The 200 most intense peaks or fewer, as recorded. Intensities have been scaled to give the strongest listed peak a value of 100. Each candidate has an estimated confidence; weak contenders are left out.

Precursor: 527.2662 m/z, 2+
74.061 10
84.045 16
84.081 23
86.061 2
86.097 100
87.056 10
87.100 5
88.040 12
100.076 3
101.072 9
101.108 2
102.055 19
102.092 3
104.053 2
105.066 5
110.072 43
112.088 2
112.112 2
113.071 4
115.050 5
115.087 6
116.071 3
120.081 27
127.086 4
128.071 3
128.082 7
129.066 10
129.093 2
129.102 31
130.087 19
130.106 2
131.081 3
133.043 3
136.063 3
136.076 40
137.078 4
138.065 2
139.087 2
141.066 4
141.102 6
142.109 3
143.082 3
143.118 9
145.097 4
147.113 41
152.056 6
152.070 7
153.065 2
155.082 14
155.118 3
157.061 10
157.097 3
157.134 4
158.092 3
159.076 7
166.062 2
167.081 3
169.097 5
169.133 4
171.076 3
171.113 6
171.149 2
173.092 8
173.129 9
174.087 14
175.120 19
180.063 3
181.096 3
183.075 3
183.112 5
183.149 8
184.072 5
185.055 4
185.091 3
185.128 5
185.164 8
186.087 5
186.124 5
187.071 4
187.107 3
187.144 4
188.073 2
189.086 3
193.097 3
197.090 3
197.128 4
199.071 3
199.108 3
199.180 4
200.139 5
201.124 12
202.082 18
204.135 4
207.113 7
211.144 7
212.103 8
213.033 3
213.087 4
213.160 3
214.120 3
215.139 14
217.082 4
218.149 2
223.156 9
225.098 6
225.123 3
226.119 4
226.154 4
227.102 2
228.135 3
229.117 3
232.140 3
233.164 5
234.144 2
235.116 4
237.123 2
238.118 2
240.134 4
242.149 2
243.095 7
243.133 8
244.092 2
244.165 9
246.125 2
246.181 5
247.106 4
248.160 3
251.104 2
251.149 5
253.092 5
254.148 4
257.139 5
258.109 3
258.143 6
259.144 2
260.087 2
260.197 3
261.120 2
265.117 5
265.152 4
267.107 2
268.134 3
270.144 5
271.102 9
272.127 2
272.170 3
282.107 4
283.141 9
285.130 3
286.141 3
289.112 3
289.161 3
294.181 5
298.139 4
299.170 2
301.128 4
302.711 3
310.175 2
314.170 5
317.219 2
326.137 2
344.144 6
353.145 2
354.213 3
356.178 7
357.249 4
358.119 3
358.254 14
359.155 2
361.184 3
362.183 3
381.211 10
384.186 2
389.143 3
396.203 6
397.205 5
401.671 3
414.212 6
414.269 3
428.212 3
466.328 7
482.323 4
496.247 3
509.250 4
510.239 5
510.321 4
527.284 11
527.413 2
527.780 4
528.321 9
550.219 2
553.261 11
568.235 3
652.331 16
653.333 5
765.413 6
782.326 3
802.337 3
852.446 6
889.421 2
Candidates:
1. NSSIVGDSFK, probability 99%
Elemental formula: C45H72N12O17; Share of listed intensity explained: 31%; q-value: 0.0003; Protein's organism: Caenorhabditis elegans; Neutral mass: 1052.518 Da; Residues whose order the peaks leave open: N1-S2, G6-D7
Explained peaks: 147.11: y1; 294.18: y2; 381.21: y3; 553.26: y5; 652.33: y6; 765.41: y7; 852.45: y8; 202.08: b2; 289.11: b3; 129.10: y1-H2O; 130.09: y1-NH3; 184.07: b2-H2O; 185.06: b2-NH3; 271.10: b3-H2O; 384.19: b4-H2O; 87.06: a1; 174.09: a2; 261.12: a3; 260.09: internal GDS; 359.16: internal VGDS; 84.08: imm(K-NH3); 86.10: imm(L/I); 88.04: imm(D); 101.11: imm(K); 120.08: imm(F); 87.10: imm(L/I) isotope; 130.11: y1-H2O isotope; 653.33: y6 isotope

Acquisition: Organisms in this study: Caenorhabditis elegans and Homo sapiens. Peptides were generated by digestion with trypsin. How were the spectra acquired? On Q Exactive HF, using HCD.